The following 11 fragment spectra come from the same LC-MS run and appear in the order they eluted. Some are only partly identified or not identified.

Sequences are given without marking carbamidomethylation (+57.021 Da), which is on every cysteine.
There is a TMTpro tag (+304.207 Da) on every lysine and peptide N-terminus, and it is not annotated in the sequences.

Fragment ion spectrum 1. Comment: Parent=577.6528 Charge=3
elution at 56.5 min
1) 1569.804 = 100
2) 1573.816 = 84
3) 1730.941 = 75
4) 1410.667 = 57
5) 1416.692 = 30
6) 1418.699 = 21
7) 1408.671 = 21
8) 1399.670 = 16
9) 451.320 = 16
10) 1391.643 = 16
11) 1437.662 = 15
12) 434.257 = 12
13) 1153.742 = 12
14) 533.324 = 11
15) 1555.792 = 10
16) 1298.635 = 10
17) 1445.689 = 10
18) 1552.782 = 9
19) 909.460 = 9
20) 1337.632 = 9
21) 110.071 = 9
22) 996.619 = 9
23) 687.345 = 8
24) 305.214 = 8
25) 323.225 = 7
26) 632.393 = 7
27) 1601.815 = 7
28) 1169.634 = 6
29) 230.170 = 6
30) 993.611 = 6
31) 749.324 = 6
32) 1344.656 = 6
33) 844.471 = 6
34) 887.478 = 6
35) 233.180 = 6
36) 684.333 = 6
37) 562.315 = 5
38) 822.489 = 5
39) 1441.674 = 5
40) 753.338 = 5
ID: EQPLDEELK with a sodium ion in place of a proton (+21.982 Da) (unlocalised), weak
What each peak is:
1) 1569.804 = 100 = unknown
2) 1573.816 = 84 = unknown
3) 1730.941 = 75 = precursor
4) 1410.667 = 57 = unknown
5) 1416.692 = 30 = unknown
6) 1418.699 = 21 = unknown
7) 1408.671 = 21 = unknown
8) 1399.670 = 16 = unknown
9) 451.320 = 16 = y1
10) 1391.643 = 16 = unknown
11) 1437.662 = 15 = unknown
12) 434.257 = 12 = b1
13) 1153.742 = 12 = unknown
14) 533.324 = 11 = unknown
15) 1555.792 = 10 = unknown
16) 1298.635 = 10 = unknown
17) 1445.689 = 10 = unknown
18) 1552.782 = 9 = unknown
19) 909.460 = 9 = b5
20) 1337.632 = 9 = unknown
21) 110.071 = 9 = unknown
22) 996.619 = 9 = unknown
23) 687.345 = 8 = unknown
24) 305.214 = 8 = whole tag
25) 323.225 = 7 = unknown
26) 632.393 = 7 = unknown
27) 1601.815 = 7 = unknown
28) 1169.634 = 6 = y7
29) 230.170 = 6 = unknown
30) 993.611 = 6 = unknown
31) 749.324 = 6 = unknown
32) 1344.656 = 6 = unknown
33) 844.471 = 6 = unknown
34) 887.478 = 6 = unknown
35) 233.180 = 6 = unknown
36) 684.333 = 6 = unknown
37) 562.315 = 5 = b2
38) 822.489 = 5 = y4
39) 1441.674 = 5 = unknown
40) 753.338 = 5 = unknown

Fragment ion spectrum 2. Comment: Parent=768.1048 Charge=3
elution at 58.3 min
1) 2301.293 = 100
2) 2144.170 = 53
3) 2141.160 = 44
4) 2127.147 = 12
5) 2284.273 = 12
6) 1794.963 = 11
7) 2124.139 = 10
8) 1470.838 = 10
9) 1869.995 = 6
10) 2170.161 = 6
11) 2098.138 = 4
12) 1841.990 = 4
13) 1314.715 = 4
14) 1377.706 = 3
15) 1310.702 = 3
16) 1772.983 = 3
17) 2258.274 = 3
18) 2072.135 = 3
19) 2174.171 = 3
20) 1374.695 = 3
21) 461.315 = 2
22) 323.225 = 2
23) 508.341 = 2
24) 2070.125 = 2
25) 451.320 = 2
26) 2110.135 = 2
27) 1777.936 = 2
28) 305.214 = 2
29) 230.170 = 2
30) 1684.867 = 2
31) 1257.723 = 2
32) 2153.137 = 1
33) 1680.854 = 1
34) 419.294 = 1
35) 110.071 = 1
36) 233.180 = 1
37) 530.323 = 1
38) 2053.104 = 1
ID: RPNSGSLIQVVTTDGK with a sodium ion in place of a proton (+21.982 Da) (unlocalised), weak
What each peak is:
1) 2301.293 = 100 = unknown
2) 2144.170 = 53 = unknown
3) 2141.160 = 44 = unknown
4) 2127.147 = 12 = unknown
5) 2284.273 = 12 = unknown
6) 1794.963 = 11 = b14
7) 2124.139 = 10 = unknown
8) 1470.838 = 10 = unknown
9) 1869.995 = 6 = unknown
10) 2170.161 = 6 = unknown
11) 2098.138 = 4 = unknown
12) 1841.990 = 4 = y15
13) 1314.715 = 4 = unknown
14) 1377.706 = 3 = unknown
15) 1310.702 = 3 = unknown
16) 1772.983 = 3 = unknown
17) 2258.274 = 3 = unknown
18) 2072.135 = 3 = unknown
19) 2174.171 = 3 = unknown
20) 1374.695 = 3 = unknown
21) 461.315 = 2 = b1
22) 323.225 = 2 = unknown
23) 508.341 = 2 = y2
24) 2070.125 = 2 = unknown
25) 451.320 = 2 = y1
26) 2110.135 = 2 = unknown
27) 1777.936 = 2 = b14-NH3
28) 305.214 = 2 = whole tag
29) 230.170 = 2 = unknown
30) 1684.867 = 2 = unknown
31) 1257.723 = 2 = b9
32) 2153.137 = 1 = unknown
33) 1680.854 = 1 = unknown
34) 419.294 = 1 = unknown
35) 110.071 = 1 = unknown
36) 233.180 = 1 = unknown
37) 530.323 = 1 = unknown
38) 2053.104 = 1 = unknown

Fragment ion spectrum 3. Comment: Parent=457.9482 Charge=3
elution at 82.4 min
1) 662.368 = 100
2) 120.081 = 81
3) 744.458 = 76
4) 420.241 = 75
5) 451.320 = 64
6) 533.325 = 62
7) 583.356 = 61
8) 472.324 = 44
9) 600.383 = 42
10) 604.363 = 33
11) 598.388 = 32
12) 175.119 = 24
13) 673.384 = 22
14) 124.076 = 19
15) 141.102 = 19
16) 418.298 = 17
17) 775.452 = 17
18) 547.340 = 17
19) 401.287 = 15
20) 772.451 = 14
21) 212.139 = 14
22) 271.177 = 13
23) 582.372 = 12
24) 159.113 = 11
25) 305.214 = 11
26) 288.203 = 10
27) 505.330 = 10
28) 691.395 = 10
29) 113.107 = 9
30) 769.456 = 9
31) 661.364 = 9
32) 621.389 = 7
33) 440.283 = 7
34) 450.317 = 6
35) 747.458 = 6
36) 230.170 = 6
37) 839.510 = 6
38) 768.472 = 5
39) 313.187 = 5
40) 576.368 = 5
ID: DLAS[Dehydrated]VQALLR, moderate
What each peak is:
1) 662.368 = 100 = unknown
2) 120.081 = 81 = unknown
3) 744.458 = 76 = a5
4) 420.241 = 75 = b1
5) 451.320 = 64 = unknown
6) 533.325 = 62 = b2
7) 583.356 = 61 = y5-NH3
8) 472.324 = 44 = y4
9) 600.383 = 42 = y5
10) 604.363 = 33 = b3
11) 598.388 = 32 = unknown
12) 175.119 = 24 = y1
13) 673.384 = 22 = b4
14) 124.076 = 19 = unknown
15) 141.102 = 19 = unknown
16) 418.298 = 17 = unknown
17) 775.452 = 17 = unknown
18) 547.340 = 17 = unknown
19) 401.287 = 15 = y3
20) 772.451 = 14 = b5
21) 212.139 = 14 = unknown
22) 271.177 = 13 = y2-NH3
23) 582.372 = 12 = unknown
24) 159.113 = 11 = unknown
25) 305.214 = 11 = whole tag
26) 288.203 = 10 = y2
27) 505.330 = 10 = a2
28) 691.395 = 10 = unknown
29) 113.107 = 9 = unknown
30) 769.456 = 9 = unknown
31) 661.364 = 9 = unknown
32) 621.389 = 7 = unknown
33) 440.283 = 7 = unknown
34) 450.317 = 6 = unknown
35) 747.458 = 6 = unknown
36) 230.170 = 6 = unknown
37) 839.510 = 6 = y8
38) 768.472 = 5 = y7
39) 313.187 = 5 = int(QAL)
40) 576.368 = 5 = a3

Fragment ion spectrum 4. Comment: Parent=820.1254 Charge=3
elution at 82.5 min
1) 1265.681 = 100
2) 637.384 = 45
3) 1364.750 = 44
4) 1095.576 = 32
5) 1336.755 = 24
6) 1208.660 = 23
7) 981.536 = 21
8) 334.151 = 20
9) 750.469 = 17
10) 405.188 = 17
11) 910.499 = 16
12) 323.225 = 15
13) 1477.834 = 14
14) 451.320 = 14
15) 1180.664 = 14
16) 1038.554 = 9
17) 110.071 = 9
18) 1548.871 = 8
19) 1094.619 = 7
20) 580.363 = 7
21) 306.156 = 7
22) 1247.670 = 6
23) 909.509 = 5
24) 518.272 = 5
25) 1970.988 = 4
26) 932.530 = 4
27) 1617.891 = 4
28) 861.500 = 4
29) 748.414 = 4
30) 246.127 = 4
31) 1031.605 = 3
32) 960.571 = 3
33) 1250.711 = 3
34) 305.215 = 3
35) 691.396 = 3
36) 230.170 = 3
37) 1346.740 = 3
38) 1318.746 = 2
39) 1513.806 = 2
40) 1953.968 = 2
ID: VN[Ammonia-loss]HALSEGLGVIACIGEK, moderate
What each peak is:
1) 1265.681 = 100 = b10
2) 637.384 = 45 = y3
3) 1364.750 = 44 = b11
4) 1095.576 = 32 = b8
5) 1336.755 = 24 = a11
6) 1208.660 = 23 = b9
7) 981.536 = 21 = y6
8) 334.151 = 20 = unknown
9) 750.469 = 17 = y4
10) 405.188 = 17 = unknown
11) 910.499 = 16 = y5
12) 323.225 = 15 = unknown
13) 1477.834 = 14 = b12
14) 451.320 = 14 = y1
15) 1180.664 = 14 = a9
16) 1038.554 = 9 = b7
17) 110.071 = 9 = H immonium
18) 1548.871 = 8 = b13
19) 1094.619 = 7 = y7
20) 580.363 = 7 = y2
21) 306.156 = 7 = unknown
22) 1247.670 = 6 = b10-H2O
23) 909.509 = 5 = b6
24) 518.272 = 5 = unknown
25) 1970.988 = 4 = unknown
26) 932.530 = 4 = unknown
27) 1617.891 = 4 = unknown
28) 861.500 = 4 = unknown
29) 748.414 = 4 = unknown
30) 246.127 = 4 = unknown
31) 1031.605 = 3 = unknown
32) 960.571 = 3 = unknown
33) 1250.711 = 3 = y9
34) 305.215 = 3 = whole tag
35) 691.396 = 3 = unknown
36) 230.170 = 3 = unknown
37) 1346.740 = 3 = b11-H2O
38) 1318.746 = 2 = unknown
39) 1513.806 = 2 = unknown
40) 1953.968 = 2 = unknown

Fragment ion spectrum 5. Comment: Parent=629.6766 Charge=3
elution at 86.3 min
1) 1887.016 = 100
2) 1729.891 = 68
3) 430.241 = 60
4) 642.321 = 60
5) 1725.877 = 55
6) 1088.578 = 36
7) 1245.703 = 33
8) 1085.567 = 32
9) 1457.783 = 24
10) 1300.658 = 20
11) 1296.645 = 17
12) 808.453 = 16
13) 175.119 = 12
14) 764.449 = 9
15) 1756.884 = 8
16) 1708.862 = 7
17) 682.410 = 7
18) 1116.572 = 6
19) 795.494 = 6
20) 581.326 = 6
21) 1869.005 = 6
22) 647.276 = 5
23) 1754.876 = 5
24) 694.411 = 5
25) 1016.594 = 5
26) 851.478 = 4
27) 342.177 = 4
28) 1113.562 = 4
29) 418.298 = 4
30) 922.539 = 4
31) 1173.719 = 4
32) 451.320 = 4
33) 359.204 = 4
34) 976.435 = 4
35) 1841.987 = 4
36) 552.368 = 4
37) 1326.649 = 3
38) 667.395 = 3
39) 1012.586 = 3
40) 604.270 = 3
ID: none found

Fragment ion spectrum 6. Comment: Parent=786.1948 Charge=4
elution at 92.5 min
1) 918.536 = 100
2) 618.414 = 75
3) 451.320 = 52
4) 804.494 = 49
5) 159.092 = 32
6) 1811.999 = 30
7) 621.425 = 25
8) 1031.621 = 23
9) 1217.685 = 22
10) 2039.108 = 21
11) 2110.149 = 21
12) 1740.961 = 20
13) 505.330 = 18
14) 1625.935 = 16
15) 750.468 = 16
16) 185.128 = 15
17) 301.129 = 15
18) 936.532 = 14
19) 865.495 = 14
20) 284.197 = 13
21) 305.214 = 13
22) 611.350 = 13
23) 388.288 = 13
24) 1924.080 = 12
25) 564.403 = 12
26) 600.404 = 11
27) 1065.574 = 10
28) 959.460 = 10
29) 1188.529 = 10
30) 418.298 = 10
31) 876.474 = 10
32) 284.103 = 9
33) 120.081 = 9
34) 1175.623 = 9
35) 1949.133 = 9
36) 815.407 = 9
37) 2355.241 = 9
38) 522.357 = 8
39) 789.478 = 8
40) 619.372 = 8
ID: LSIWNIADIADKQEAN[Deamidated]EGLK, very strong
Precursor error: -1.2 ppm | Share of listed intensity explained: 78% | Backbone bonds with an ion: 18 of 19 | Protein match: WD repeat-containing protein 7 (Wdr7, Q9ERH3) | Stretches of unproven order: A7-D8
What each peak is:
1) 918.536 = 100 = b5
2) 618.414 = 75 = b3
3) 451.320 = 52 = y1
4) 804.494 = 49 = b4
5) 159.092 = 32 = W immonium
6) 1811.999 = 30 = y11
7) 621.425 = 25 = y3
8) 1031.621 = 23 = b6
9) 1217.685 = 22 = b8
10) 2039.108 = 21 = unknown
11) 2110.149 = 21 = unknown
12) 1740.961 = 20 = y10
13) 505.330 = 18 = b2
14) 1625.935 = 16 = y9
15) 750.468 = 16 = y4
16) 185.128 = 15 = int(IA)
17) 301.129 = 15 = int(WN)
18) 936.532 = 14 = y6
19) 865.495 = 14 = y5
20) 284.197 = 13 = unknown
21) 305.214 = 13 = whole tag
22) 611.350 = 13 = unknown
23) 388.288 = 13 = unknown
24) 1924.080 = 12 = unknown
25) 564.403 = 12 = y2
26) 600.404 = 11 = b3-H2O
27) 1065.574 = 10 = y7
28) 959.460 = 10 = unknown
29) 1188.529 = 10 = unknown
30) 418.298 = 10 = b1
31) 876.474 = 10 = unknown
32) 284.103 = 9 = unknown
33) 120.081 = 9 = unknown
34) 1175.623 = 9 = y8-H2O
35) 1949.133 = 9 = b12
36) 815.407 = 9 = unknown
37) 2355.241 = 9 = unknown
38) 522.357 = 8 = unknown
39) 789.478 = 8 = unknown
40) 619.372 = 8 = int(ADK)

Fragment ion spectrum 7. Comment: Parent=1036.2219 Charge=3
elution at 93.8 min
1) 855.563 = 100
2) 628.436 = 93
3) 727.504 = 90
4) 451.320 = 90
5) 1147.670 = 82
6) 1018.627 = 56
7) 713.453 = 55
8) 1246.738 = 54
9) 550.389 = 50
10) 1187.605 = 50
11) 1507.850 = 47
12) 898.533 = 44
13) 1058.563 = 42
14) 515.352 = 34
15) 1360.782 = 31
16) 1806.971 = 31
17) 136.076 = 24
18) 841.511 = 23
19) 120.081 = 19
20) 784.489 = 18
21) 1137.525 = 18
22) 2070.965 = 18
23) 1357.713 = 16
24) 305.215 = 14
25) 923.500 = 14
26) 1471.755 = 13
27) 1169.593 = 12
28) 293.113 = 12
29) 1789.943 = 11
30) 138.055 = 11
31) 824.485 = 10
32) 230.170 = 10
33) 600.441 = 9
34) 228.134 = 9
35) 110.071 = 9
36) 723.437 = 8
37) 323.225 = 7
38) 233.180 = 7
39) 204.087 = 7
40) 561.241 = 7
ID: PLIVQYEVNFQNGIECGGAYVK, very strong
Precursor error: -0.5 ppm | Share of listed intensity explained: 91% | Backbone bonds with an ion: 20 of 21 | Protein match: Calnexin (Canx, P35565) | Stretches of unproven order: P1-L2
What each peak is:
1) 855.563 = 100 = b5
2) 628.436 = 93 = b3
3) 727.504 = 90 = b4
4) 451.320 = 90 = y1
5) 1147.670 = 82 = b7
6) 1018.627 = 56 = b6
7) 713.453 = 55 = y3
8) 1246.738 = 54 = b8
9) 550.389 = 50 = y2
10) 1187.605 = 50 = y8
11) 1507.850 = 47 = b10
12) 898.533 = 44 = y6
13) 1058.563 = 42 = y7
14) 515.352 = 34 = b2
15) 1360.782 = 31 = b9
16) 1806.971 = 31 = b13
17) 136.076 = 24 = Y immonium
18) 841.511 = 23 = y5
19) 120.081 = 19 = F immonium
20) 784.489 = 18 = y4
21) 1137.525 = 18 = unknown
22) 2070.965 = 18 = unknown
23) 1357.713 = 16 = y10
24) 305.215 = 14 = whole tag
25) 923.500 = 14 = unknown
26) 1471.755 = 13 = y11
27) 1169.593 = 12 = y8-H2O
28) 293.113 = 12 = int(YE)
29) 1789.943 = 11 = b13-NH3
30) 138.055 = 11 = unknown
31) 824.485 = 10 = y5-NH3
32) 230.170 = 10 = unknown
33) 600.441 = 9 = a3
34) 228.134 = 9 = int(VQ)
35) 110.071 = 9 = unknown
36) 723.437 = 8 = unknown
37) 323.225 = 7 = unknown
38) 233.180 = 7 = unknown
39) 204.087 = 7 = unknown
40) 561.241 = 7 = unknown

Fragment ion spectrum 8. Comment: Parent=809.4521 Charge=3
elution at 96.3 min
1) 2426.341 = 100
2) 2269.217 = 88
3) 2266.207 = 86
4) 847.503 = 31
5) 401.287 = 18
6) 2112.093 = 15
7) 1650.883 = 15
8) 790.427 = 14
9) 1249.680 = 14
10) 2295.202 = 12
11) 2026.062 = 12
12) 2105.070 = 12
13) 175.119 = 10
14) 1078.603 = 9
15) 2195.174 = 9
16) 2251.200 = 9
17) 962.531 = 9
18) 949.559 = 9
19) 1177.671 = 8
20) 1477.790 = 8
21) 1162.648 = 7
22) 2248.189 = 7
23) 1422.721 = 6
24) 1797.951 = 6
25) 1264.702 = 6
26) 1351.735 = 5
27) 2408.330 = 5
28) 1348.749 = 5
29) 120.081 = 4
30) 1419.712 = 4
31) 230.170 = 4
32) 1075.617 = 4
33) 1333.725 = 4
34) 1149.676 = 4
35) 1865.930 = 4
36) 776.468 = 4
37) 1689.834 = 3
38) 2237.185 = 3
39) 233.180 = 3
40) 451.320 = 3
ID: KN[Ammonia-loss]DEVSSLDAFLDLIR, moderate
What each peak is:
1) 2426.341 = 100 = precursor
2) 2269.217 = 88 = unknown
3) 2266.207 = 86 = unknown
4) 847.503 = 31 = y7
5) 401.287 = 18 = y3
6) 2112.093 = 15 = unknown
7) 1650.883 = 15 = b10
8) 790.427 = 14 = b9 2+
9) 1249.680 = 14 = y11
10) 2295.202 = 12 = unknown
11) 2026.062 = 12 = b13
12) 2105.070 = 12 = unknown
13) 175.119 = 10 = y1
14) 1078.603 = 9 = b4
15) 2195.174 = 9 = unknown
16) 2251.200 = 9 = unknown
17) 962.531 = 9 = y8
18) 949.559 = 9 = b3
19) 1177.671 = 8 = b5
20) 1477.790 = 8 = y13
21) 1162.648 = 7 = y10
22) 2248.189 = 7 = unknown
23) 1422.721 = 6 = unknown
24) 1797.951 = 6 = b11
25) 1264.702 = 6 = b6
26) 1351.735 = 5 = b7
27) 2408.330 = 5 = unknown
28) 1348.749 = 5 = y12
29) 120.081 = 4 = F immonium
30) 1419.712 = 4 = unknown
31) 230.170 = 4 = unknown
32) 1075.617 = 4 = y9
33) 1333.725 = 4 = b7-H2O
34) 1149.676 = 4 = a5
35) 1865.930 = 4 = unknown
36) 776.468 = 4 = y6
37) 1689.834 = 3 = y15
38) 2237.185 = 3 = unknown
39) 233.180 = 3 = unknown
40) 451.320 = 3 = unknown

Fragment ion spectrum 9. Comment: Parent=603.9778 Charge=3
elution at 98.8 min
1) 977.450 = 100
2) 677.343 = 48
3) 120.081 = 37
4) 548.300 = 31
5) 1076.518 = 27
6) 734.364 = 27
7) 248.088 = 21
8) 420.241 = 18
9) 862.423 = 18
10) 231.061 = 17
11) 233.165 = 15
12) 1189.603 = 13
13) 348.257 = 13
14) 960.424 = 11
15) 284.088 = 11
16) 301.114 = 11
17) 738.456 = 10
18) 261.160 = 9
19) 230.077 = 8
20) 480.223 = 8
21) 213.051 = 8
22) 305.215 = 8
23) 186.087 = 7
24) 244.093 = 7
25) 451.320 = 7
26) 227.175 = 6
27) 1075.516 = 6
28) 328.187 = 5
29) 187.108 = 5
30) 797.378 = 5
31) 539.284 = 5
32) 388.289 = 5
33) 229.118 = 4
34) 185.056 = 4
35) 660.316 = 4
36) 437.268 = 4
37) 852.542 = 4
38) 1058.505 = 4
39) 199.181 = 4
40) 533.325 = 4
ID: DQEGQDVLLFIDN, very strong
Precursor error: -0.1 ppm | Share of listed intensity explained: 83% | Backbone bonds with an ion: 9 of 12 | Stretches of unproven order: L9-I11, D12-N13
What each peak is:
1) 977.450 = 100 = b6
2) 677.343 = 48 = b3
3) 120.081 = 37 = F immonium
4) 548.300 = 31 = b2
5) 1076.518 = 27 = b7
6) 734.364 = 27 = b4
7) 248.088 = 21 = y2
8) 420.241 = 18 = b1
9) 862.423 = 18 = b5
10) 231.061 = 17 = y2-NH3
11) 233.165 = 15 = int(LF-CO)
12) 1189.603 = 13 = b8
13) 348.257 = 13 = unknown
14) 960.424 = 11 = b6-NH3
15) 284.088 = 11 = unknown
16) 301.114 = 11 = int(GQD)
17) 738.456 = 10 = unknown
18) 261.160 = 9 = int(LF)
19) 230.077 = 8 = y2-H2O
20) 480.223 = 8 = unknown
21) 213.051 = 8 = unknown
22) 305.215 = 8 = whole tag
23) 186.087 = 7 = int(GQ)
24) 244.093 = 7 = int(QD)
25) 451.320 = 7 = unknown
26) 227.175 = 6 = int(LL)
27) 1075.516 = 6 = unknown
28) 328.187 = 5 = int(DVL)
29) 187.108 = 5 = unknown
30) 797.378 = 5 = unknown
31) 539.284 = 5 = unknown
32) 388.289 = 5 = unknown
33) 229.118 = 4 = int(ID)
34) 185.056 = 4 = unknown
35) 660.316 = 4 = b3-NH3
36) 437.268 = 4 = unknown
37) 852.542 = 4 = unknown
38) 1058.505 = 4 = b7-H2O
39) 199.181 = 4 = int(LL-CO)
40) 533.325 = 4 = unknown

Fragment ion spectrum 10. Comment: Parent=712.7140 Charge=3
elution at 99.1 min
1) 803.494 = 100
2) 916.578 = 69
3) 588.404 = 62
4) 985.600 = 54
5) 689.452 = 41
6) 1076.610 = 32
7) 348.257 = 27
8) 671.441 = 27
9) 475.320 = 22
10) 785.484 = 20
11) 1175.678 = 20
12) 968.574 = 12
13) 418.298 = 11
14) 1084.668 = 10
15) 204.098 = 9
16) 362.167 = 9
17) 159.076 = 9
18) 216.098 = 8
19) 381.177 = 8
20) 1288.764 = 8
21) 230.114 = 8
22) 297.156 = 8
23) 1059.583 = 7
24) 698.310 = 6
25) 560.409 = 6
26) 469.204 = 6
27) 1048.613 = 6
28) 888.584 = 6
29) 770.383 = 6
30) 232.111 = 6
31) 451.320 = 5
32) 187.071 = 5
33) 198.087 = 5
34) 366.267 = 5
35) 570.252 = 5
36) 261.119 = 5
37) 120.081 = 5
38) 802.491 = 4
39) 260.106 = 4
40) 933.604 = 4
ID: LGITNLCVIGGDGSLTGAN, very strong
Precursor error: -0.7 ppm | Share of listed intensity explained: 75% | Backbone bonds with an ion: 12 of 18 | Protein match: ATP-dependent 6-phosphofructokinase, platelet type (Pfkp, P47860) | Stretches of unproven order: G10-L15, A18-N19
What each peak is:
1) 803.494 = 100 = b5
2) 916.578 = 69 = b6
3) 588.404 = 62 = b3
4) 985.600 = 54 = unknown
5) 689.452 = 41 = b4
6) 1076.610 = 32 = b7
7) 348.257 = 27 = unknown
8) 671.441 = 27 = b4-H2O
9) 475.320 = 22 = b2
10) 785.484 = 20 = b5-H2O
11) 1175.678 = 20 = b8
12) 968.574 = 12 = unknown
13) 418.298 = 11 = b1
14) 1084.668 = 10 = unknown
15) 204.098 = 9 = y2
16) 362.167 = 9 = y4
17) 159.076 = 9 = int(TG)
18) 216.098 = 8 = int(TN)
19) 381.177 = 8 = unknown
20) 1288.764 = 8 = b9
21) 230.114 = 8 = int(TGA)
22) 297.156 = 8 = unknown
23) 1059.583 = 7 = b7-NH3
24) 698.310 = 6 = unknown
25) 560.409 = 6 = a3
26) 469.204 = 6 = unknown
27) 1048.613 = 6 = a7
28) 888.584 = 6 = a6
29) 770.383 = 6 = unknown
30) 232.111 = 6 = int(CV-CO)
31) 451.320 = 5 = unknown
32) 187.071 = 5 = y2-NH3
33) 198.087 = 5 = int(TN-H2O)
34) 366.267 = 5 = unknown
35) 570.252 = 5 = unknown
36) 261.119 = 5 = y3
37) 120.081 = 5 = unknown
38) 802.491 = 4 = unknown
39) 260.106 = 4 = int(CV)
40) 933.604 = 4 = unknown

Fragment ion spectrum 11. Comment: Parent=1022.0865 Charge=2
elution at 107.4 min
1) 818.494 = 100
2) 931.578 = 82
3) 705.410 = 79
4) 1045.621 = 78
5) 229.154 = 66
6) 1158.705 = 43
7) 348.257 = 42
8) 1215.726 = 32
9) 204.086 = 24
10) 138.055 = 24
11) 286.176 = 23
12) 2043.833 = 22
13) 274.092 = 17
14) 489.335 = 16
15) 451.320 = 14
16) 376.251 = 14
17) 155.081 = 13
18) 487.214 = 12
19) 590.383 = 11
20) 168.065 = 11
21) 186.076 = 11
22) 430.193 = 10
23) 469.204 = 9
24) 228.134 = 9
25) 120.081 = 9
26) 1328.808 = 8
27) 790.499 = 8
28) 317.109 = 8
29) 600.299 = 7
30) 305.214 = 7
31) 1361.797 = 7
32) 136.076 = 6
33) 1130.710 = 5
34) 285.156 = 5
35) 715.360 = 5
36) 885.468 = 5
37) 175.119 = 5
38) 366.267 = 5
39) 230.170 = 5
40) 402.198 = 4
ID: AITDIINIGIGGSDLGPL, very strong
Precursor error: +0.0 ppm | Share of listed intensity explained: 77% | Backbone bonds with an ion: 12 of 17 | Protein match: Glucose-6-phosphate isomerase (Gpi, Q6P6V0) | Stretches of unproven order: G11-L15, P17-L18
What each peak is:
1) 818.494 = 100 = b5
2) 931.578 = 82 = b6
3) 705.410 = 79 = b4
4) 1045.621 = 78 = b7
5) 229.154 = 66 = y2
6) 1158.705 = 43 = b8
7) 348.257 = 42 = a1
8) 1215.726 = 32 = b9
9) 204.086 = 24 = unknown
10) 138.055 = 24 = unknown
11) 286.176 = 23 = y3
12) 2043.833 = 22 = unknown
13) 274.092 = 17 = unknown
14) 489.335 = 16 = b2
15) 451.320 = 14 = unknown
16) 376.251 = 14 = b1
17) 155.081 = 13 = int(GP)
18) 487.214 = 12 = unknown
19) 590.383 = 11 = b3
20) 168.065 = 11 = unknown
21) 186.076 = 11 = unknown
22) 430.193 = 10 = unknown
23) 469.204 = 9 = unknown
24) 228.134 = 9 = int(IN)
25) 120.081 = 9 = unknown
26) 1328.808 = 8 = b10
27) 790.499 = 8 = a5
28) 317.109 = 8 = int(GGSD)
29) 600.299 = 7 = unknown
30) 305.214 = 7 = whole tag
31) 1361.797 = 7 = unknown
32) 136.076 = 6 = unknown
33) 1130.710 = 5 = a8
34) 285.156 = 5 = int(NIG)
35) 715.360 = 5 = y8
36) 885.468 = 5 = y10
37) 175.119 = 5 = unknown
38) 366.267 = 5 = unknown
39) 230.170 = 5 = unknown
40) 402.198 = 4 = unknown

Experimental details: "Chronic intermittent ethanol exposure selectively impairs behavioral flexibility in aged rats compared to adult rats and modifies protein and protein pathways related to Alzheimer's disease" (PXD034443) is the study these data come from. Source species: Rattus norvegicus. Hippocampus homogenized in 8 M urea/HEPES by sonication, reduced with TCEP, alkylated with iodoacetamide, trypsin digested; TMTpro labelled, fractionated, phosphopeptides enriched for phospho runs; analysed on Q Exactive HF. Sample details: material: hippocampus; time: aged (70 weeks old at start); tmt mix: ethanol gavage and water gavage rats; fraction: 10. Proteins were digested with trypsin. Instrument = Q Exactive HF.